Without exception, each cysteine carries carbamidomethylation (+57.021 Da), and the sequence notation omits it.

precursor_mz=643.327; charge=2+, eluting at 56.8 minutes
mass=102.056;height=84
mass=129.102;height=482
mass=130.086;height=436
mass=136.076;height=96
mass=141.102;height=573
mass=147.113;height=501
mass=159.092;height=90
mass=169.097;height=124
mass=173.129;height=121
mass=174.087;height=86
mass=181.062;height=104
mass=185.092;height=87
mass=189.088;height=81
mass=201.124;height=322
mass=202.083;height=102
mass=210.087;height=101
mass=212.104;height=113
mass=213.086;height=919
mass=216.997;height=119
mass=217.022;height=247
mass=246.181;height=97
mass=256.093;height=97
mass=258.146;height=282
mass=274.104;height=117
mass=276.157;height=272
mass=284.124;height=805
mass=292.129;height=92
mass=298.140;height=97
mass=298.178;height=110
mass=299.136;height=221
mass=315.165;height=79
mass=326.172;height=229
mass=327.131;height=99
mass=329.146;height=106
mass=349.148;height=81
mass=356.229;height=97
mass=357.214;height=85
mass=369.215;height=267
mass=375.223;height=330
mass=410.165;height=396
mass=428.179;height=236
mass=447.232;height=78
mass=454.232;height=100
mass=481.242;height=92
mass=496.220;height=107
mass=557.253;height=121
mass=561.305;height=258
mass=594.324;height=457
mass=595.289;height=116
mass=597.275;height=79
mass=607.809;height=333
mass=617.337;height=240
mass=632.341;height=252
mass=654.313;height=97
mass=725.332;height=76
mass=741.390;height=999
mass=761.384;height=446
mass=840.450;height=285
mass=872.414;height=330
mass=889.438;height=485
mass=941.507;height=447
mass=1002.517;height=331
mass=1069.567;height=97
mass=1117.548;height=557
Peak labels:
147.113 y1+
276.157 y2+
375.223 y3+
561.305 y4+
632.341 y5+
761.384 y6+
889.438 y7+
1002.517 y8+
1117.548 y9+
607.809 y10++
169.097 b2+
284.124 b3+
654.313 b6+
725.332 b7+
129.102 y1-H2O+
130.086 y1-NH3+
258.146 y2-H2O+
357.214 y3-H2O+
872.414 y7-NH3+
141.102 a2+
185.092 int(PD-CO)
213.086 int(PD)
326.172 int(PDI)
329.146 int(QEA)
454.232 int(PDIQ)
102.056 imm(E)
159.092 imm(W)
Top candidate: APDIQEAWVEK
ID confidence: 99%
Modified residues: none
Monoisotopic mass: 1284.6350 Da
Explained intensity: 56%
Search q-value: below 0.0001
From protein: ABC transporter permease (IGS65_003815, A0AAX1K4F8)
Observed mass: 1284.639 Da
Order not fixed by the main ion series: none
Likely also present: ESGATVFGYQVK, 2+, precursor 643.32. Ions: y2+ 246.181, b3+ 274.104, y5+ 594.324, y6+ 741.390, y8+ 941.507, y10+ 1069.567

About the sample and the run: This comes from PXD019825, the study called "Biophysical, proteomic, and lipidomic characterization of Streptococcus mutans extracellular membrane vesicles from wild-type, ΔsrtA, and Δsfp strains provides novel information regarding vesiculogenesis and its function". Sample source (organism): Streptococcus mutans serotype C. Sample details: material: cytoplasmic membrane; medium: Terleckyj defined medium; genotype: sfp deletion. Proteins were digested with trypsin. Mass spectrometer: Q Exactive HF.